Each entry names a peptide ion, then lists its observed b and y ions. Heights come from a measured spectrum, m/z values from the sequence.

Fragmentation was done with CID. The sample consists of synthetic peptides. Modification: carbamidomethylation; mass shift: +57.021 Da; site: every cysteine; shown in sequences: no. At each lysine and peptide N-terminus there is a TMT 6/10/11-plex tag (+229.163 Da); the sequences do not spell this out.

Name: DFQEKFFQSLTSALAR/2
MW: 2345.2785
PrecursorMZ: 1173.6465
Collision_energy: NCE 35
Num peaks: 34
345.1971 20 b(1)
430.2773 20 y(4)
492.2656 20 b(2)
517.3093 20 y(5)
618.3569 30 y(6)
620.3242 40 b(3)
620.8379 20 y(11)²⁺
731.4410 20 y(7)
749.3668 60 b(4)
764.9136 40 b(8)²⁺
799.4668 30 y(12)²⁺
808.4297 10 b(9)²⁺
818.4730 70 y(8)
863.9881 10 y(13)²⁺
864.9717 70 b(10)²⁺
915.4955 50 b(11)²⁺
928.0174 10 y(14)²⁺
946.5316 70 y(9)
959.0115 30 b(12)²⁺
994.5301 80 b(13)²⁺
1001.5516 999 y(15)²⁺
1051.0721 60 b(14)²⁺
1086.5907 190 b(15)²⁺
1093.6000 90 y(10)
1106.6246 100 b(5)
1240.6685 70 y(11)
1253.6930 50 b(6)
1400.7615 20 b(7)
1528.8201 50 b(8)
1597.9264 50 y(12)
1615.8521 20 b(9)
1726.9690 20 y(13)
1728.9362 40 b(10)
1829.9838 20 b(11)

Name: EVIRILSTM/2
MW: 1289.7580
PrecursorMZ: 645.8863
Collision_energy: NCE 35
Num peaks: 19
251.1060 130 y(2)
338.1380 30 y(3)
359.2128 480 b(1)
364.2368 519 b(4)²⁺
420.7789 180 b(5)²⁺
451.2221 10 y(4)
458.2812 410 b(2)
477.3209 350 b(6)²⁺
520.8369 390 b(7)²⁺
564.3062 30 y(5)
571.3653 999 b(3)
720.4073 150 y(6)
727.4664 120 b(4)
833.4913 310 y(7)
840.5505 90 b(5)
932.5598 679 y(8)
953.6345 170 b(6)
1040.6665 80 b(7)
1141.7142 40 b(8)

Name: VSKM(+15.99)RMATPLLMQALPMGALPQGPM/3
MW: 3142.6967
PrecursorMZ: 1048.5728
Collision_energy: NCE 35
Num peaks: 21
529.2439 170 y(5)
642.3279 30 y(6)
901.4270 20 y(9)
917.5295 140 b(12)²⁺
920.5640 20 b(4)
981.5588 60 b(13)²⁺
998.4798 220 y(10)
1017.0773 729 b(14)²⁺
1073.6194 370 b(15)²⁺
1111.5638 10 y(11)
1187.6660 60 b(17)²⁺
1216.1768 30 b(18)²⁺
1251.6953 180 b(19)²⁺
1308.2373 999 b(20)²⁺
1310.6595 50 y(13)
1356.7637 10 b(21)²⁺
1364.7240 20 y(23)²⁺
1420.7930 60 b(22)²⁺
1441.7001 40 y(14)
1449.3037 110 b(23)²⁺
1834.0518 10 b(12)

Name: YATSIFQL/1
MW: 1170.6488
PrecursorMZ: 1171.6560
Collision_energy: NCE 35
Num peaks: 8
393.2336 90 b(1)
464.2707 110 b(2)
565.3184 170 b(3)
652.3503 400 b(4)
765.4344 629 b(5)
779.4298 20 y(7)
912.5028 729 b(6)
1040.5614 999 b(7)

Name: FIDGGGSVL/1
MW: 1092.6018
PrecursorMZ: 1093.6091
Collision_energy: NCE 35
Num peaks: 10
377.2386 110 b(1)
490.3227 190 b(2)
604.2937 20 y(7)
605.3496 999 b(3)
662.3711 40 b(4)
717.3777 40 y(8)
719.3926 30 b(5)
776.4140 40 b(6)
863.4460 120 b(7)
962.5145 300 b(8)

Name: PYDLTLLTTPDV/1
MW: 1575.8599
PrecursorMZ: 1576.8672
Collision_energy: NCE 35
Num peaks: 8
605.3132 330 b(3)
718.3973 130 b(4)
819.4450 350 b(5)
932.5291 609 b(6)
1045.6132 999 b(7)
1146.6608 320 b(8)
1247.7085 190 b(9)
1459.7882 190 b(11)